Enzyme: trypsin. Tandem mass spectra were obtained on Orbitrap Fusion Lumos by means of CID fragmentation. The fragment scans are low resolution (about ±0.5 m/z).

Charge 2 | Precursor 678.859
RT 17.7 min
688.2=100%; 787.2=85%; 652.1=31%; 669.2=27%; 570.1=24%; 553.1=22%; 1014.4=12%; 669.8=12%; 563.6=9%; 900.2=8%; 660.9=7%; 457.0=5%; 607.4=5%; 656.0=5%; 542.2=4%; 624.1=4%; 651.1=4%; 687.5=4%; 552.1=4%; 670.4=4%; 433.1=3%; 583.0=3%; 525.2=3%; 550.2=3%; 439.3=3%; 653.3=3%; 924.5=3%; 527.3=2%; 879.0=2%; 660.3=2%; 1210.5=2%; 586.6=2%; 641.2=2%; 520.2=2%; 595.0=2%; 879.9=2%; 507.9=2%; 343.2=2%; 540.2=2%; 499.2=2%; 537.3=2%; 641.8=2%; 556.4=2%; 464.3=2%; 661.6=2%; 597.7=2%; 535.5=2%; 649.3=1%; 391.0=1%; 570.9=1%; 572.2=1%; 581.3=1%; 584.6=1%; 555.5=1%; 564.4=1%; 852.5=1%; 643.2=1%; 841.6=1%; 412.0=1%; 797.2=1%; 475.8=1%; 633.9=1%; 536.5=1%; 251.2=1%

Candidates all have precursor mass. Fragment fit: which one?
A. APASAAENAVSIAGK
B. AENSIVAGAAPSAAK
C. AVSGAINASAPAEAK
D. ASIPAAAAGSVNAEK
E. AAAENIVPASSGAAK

(E)

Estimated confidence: firm
Peak identities: 433.1 y5 | 520.2 y6 +S | 688.2 y8 +PA | 787.2 y9 +V | 900.2 y10 +I | 1014.4 y11 +N | 457.0 b5 | 570.1 b6 +I | 669.2 b7 +V | 1210.5 b14 | 552.1 b6-H2O | 553.1 b6-NH3 | 651.1 b7-H2O | 652.1 b7-NH3 | 542.2 a6 | 641.2 a7 | 563.6 y12-H2O++ or y12-NH3++ | 669.8 p-H2O++ | 570.9 b6 isotope | 653.3 b7-NH3 isotope